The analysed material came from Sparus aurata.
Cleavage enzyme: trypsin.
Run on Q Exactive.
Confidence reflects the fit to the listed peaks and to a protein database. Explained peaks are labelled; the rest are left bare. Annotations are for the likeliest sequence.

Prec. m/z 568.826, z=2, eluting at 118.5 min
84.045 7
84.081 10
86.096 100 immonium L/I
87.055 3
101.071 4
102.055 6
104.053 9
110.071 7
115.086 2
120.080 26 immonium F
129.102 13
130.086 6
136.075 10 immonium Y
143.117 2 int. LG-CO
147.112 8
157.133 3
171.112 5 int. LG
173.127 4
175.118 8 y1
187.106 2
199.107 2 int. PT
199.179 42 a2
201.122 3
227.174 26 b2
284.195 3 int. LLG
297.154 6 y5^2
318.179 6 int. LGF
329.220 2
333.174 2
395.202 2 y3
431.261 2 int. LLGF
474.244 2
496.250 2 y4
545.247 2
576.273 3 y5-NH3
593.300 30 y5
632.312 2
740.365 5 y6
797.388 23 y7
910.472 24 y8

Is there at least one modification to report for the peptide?
No, none to report.

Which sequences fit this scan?
LLLGFPTYGR - very strong

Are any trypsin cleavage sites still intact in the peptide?
Zero missed sites.

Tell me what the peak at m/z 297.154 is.
What appears at m/z 297.154 is y5^2, namely the last 5 residues (PTYGR), charge 2+.